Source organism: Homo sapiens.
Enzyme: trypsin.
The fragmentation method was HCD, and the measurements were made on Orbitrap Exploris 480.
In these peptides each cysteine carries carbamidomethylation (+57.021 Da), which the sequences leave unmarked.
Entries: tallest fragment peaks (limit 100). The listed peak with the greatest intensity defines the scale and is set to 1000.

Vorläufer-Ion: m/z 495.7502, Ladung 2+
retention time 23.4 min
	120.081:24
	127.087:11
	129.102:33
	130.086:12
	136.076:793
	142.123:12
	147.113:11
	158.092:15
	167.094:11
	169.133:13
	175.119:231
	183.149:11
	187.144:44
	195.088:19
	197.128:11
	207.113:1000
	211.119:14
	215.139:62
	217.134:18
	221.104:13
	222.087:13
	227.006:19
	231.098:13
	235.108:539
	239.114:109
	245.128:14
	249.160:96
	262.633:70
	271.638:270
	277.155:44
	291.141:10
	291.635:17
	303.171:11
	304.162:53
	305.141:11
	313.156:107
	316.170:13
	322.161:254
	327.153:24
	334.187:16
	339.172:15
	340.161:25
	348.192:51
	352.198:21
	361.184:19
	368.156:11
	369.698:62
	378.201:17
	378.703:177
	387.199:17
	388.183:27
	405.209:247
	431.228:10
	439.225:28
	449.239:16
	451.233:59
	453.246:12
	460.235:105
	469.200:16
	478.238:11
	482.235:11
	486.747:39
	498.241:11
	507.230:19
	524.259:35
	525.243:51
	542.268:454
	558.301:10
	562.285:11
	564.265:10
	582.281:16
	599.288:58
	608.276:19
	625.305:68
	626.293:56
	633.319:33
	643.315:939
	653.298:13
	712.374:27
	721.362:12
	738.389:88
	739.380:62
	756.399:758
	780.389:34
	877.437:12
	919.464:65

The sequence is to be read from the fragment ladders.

Since the precursor at m/z 495.7502 has charge 2+, its neutral mass is 989.486 Da.

The y ions, taken from the C-terminus, build up from water plus a proton (19.018):
y1 147.113: +128.095 = K
y? 542.268: +395.155 = a gap of unknown composition
y? 643.315: +101.047 = T
y? 756.399: +113.084 = L/I
y? 919.464: +163.065 = Y
From the last y ion to the intact peptide (MH+): 71.03 = A

b-ion ladder, read starting at the N-terminus, from a single proton (1.007):
b2 235.108: +234.101 = possibly A + Y, or F + S, or H + P
b3 348.192: +113.084 = L/I
b4 449.239: +101.047 = T

These singly charged ions give only part of the sequence: AYLT{395.155}K. Leu and Ile weigh the same, so both are written L.

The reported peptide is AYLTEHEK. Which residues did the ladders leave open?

EHE accounts for the 395.155 gap (calc. 395.144).
Its calculated mass is 989.482 Da, and the precursor gives 989.486.

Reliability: 0.90
Peak assignments: y1 +K (147.11), y4 +EHE (542.27), y4 2+ (271.64), y5 +T (643.32), y5 2+ (322.16), y6 +L (756.40), y6 2+ (378.70), y7 +Y (919.46), y7 2+ (460.24), b2 +AY (235.11), b3 +L (348.19), b4 +T (449.24), y1-H2O (129.10), y1-NH3 (130.09), y4-H2O (524.26), y4-NH3 (525.24), y4-H2O 2+ (262.63), y5-H2O (625.31), y5-NH3 (626.29), y5-H2O 2+ (313.16), y6-H2O (738.39), y6-NH3 (739.38), y6-H2O 2+ (369.70), y7-H2O 2+ (451.23), b4-H2O (431.23), a2 (207.11), precursor-H2O 2+ (486.75), Imm-Y (136.08)